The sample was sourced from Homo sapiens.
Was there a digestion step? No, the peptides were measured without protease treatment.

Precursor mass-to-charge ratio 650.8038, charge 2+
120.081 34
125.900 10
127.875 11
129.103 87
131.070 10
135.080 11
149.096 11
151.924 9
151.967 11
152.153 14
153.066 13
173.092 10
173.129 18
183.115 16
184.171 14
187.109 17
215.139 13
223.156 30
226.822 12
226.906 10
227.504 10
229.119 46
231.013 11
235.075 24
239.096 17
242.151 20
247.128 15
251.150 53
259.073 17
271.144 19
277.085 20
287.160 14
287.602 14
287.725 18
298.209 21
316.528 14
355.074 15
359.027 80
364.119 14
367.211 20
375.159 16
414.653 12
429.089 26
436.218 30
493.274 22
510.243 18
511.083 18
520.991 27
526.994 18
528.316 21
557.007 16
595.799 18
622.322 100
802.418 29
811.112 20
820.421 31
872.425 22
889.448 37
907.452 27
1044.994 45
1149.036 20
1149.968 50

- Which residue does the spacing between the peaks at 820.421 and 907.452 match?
  Measured gap 87.031 versus residue mass 87.032: a match to serine (S).

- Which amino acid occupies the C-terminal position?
  Valine (V)

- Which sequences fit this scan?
  HLLEEPTSM[Oxidation]EV (almost certain)

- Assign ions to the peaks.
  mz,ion
247.128,y2
251.150,b2
493.274,b4
622.322,b5
820.421,b7
907.452,b8
229.119,y2-H2O
889.448,b8-H2O
223.156,a2
364.119,internal SM[Oxidation]E

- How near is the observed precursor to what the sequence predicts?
  Using the theoretical m/z of 650.8081, one obtains an error of -6.6 ppm.

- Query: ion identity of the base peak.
  The ion observed at m/z 622.322 is b5. It represents the first 5 residues (HLLEE), charge 1+.